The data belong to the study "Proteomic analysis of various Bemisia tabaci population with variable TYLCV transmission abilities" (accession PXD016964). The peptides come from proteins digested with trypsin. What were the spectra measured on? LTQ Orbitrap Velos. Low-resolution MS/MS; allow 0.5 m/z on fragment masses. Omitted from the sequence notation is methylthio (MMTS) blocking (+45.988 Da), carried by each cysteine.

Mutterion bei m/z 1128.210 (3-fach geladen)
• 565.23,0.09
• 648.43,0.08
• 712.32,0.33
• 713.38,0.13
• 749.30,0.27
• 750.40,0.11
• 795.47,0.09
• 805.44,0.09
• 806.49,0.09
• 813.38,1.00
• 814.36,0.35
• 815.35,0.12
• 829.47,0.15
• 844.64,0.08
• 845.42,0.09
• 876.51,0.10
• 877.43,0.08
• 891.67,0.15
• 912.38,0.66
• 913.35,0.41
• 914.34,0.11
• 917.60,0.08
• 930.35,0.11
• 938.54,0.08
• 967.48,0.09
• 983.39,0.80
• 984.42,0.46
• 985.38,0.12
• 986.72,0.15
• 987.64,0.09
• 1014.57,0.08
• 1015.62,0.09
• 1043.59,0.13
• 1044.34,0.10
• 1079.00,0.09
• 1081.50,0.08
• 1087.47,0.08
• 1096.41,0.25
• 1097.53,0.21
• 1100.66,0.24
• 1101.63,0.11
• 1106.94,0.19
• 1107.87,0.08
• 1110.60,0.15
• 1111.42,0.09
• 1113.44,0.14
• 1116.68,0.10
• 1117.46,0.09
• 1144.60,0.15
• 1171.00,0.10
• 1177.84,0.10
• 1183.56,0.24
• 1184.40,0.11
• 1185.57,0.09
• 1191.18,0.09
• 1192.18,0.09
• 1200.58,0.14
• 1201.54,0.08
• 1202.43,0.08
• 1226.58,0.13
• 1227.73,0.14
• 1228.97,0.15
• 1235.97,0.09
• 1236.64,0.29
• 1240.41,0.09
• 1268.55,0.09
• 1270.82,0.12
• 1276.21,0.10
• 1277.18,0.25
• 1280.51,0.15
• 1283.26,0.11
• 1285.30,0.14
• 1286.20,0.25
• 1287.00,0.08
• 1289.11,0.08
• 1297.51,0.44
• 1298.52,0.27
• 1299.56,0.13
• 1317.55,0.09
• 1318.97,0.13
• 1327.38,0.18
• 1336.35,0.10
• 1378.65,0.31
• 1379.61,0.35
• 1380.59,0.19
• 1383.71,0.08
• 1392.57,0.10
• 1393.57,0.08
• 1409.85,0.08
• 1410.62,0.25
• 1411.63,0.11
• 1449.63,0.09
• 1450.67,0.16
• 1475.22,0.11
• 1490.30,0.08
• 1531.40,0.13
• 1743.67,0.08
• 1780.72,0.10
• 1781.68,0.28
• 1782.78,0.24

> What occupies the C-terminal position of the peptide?
R (arginine).

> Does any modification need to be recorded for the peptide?
Yes, the peptide has oxidation on M25.

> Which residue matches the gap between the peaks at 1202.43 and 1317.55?
Measured gap 115.12 versus residue mass 115.03: a match to aspartate (D).

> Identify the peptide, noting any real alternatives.
EKMDLIDLEDDQIDAEVLNSLAVTM(ox)ENFR [firm, 99%]

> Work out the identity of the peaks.
565.23 y4, 712.32 y5, 713.38 y5+i, 813.38 y6, 814.36 y6+i, 845.42 b7, 912.38 y7, 913.35 y7+i, 983.39 y8, 984.42 y8+i, 1043.59 b18^2, 1087.47 b9, 1096.41 y9, 1097.53 y9+i, 1100.66 b19^2, 1183.56 y10, 1184.40 y10+i, 1200.58 b21^2, 1202.43 b10, 1235.97 b22^2, 1280.51 y11-17, 1297.51 y11, 1298.52 y11+i, 1317.55 b11, 1336.35 b24^2, 1383.71 y24^2, 1409.85 b25^2, 1410.62 y12, 1411.63 y12+i, 1531.40 b27^2